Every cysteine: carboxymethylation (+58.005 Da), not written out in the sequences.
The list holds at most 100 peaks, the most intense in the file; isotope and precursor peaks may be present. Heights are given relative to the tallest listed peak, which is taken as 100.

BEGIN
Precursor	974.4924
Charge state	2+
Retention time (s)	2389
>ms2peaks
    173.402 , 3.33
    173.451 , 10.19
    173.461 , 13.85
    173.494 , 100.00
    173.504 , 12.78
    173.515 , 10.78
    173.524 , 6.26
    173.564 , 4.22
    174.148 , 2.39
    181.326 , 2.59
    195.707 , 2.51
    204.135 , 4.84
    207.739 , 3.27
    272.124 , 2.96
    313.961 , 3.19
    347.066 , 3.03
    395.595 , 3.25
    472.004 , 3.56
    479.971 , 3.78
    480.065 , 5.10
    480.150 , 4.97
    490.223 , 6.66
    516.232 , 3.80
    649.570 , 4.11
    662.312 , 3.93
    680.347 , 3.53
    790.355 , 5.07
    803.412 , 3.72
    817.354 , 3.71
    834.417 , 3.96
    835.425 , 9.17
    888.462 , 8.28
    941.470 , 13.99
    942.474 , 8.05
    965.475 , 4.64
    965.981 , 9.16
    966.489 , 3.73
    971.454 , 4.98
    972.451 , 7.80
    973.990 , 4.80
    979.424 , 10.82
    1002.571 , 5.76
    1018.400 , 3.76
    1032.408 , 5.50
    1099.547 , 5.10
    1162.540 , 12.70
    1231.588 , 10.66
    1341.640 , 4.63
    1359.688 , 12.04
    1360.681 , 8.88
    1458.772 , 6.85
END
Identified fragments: 204.135 y2 +GK | 662.312 y6 | 790.355 y7 +Q | 1231.588 y11 | 1359.688 y12 +K | 680.347 y12^2 | 1458.772 y13 +V | 803.412 y14^2 +F | 888.462 y16^2 +VA | 272.124 b3 +GDV | 490.223 b5 +AF | 516.232 y5-H2O | 1099.547 y10-NH3 | 965.475 prec-H2O^2 | 965.981 prec-NH3^2 | 966.489 prec-NH3^2 M+1 | 1360.681 y12 M+1
Assignment: GDVAFVKDQVVQQNTDGK (prob. 99%)
Modified residues: none
Molecular formula: C83H134N24O30
Calculated monoisotopic mass: 1946.9698 Da
Precursor error: +0.2 ppm
Matched intensity: 26%
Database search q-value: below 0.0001
Measured neutral mass: 1946.970 Da
Stretches of unproven order: G1-D2, D8-V11, Q13-D16, G17-K18

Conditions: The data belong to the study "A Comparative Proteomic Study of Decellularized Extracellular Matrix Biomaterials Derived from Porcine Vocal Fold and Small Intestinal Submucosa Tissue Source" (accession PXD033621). This one is from Sus scrofa. Recorded for this sample: material: vocal fold; treatment: native (not decellularized). Enzymatic digestion was performed using trypsin. Instrument = Orbitrap Fusion.